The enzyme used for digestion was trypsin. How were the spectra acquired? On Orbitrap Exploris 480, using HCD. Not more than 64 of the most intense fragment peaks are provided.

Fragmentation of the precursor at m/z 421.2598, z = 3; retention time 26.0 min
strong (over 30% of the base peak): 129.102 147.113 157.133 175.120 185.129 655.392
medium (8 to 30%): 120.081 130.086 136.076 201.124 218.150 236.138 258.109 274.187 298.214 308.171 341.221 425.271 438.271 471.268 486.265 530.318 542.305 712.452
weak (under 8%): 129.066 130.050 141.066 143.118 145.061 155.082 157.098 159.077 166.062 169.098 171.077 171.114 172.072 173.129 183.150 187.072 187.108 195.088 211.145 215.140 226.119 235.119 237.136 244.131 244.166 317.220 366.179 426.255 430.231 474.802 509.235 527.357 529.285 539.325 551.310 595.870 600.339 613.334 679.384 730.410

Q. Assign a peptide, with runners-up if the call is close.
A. AIEVHGKPIVAK - 99%

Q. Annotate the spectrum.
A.
- 129.10: y1-18
- 130.09: y1-17
- 147.11: y1
- 157.13: a2
- 185.13: b2
- 201.12: y2-17
- 218.15: y2
- 317.22: y3
- 366.18: int(EVH)
- 425.27: y8^2
- 474.80: y9^2
- 527.36: y5
- 530.32: y10-18^2
- 539.33: y10^2
- 595.87: y11^2

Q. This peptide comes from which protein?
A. Translational activator of GCN4 (GCN1, A0ABP0BLP1, Sporothrix eucalyptigena), residues 1270 to 1281 (other genes whose proteins hold it: 1).

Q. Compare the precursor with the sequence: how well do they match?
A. The theoretical m/z is 421.2591, which gives an error of +1.7 ppm.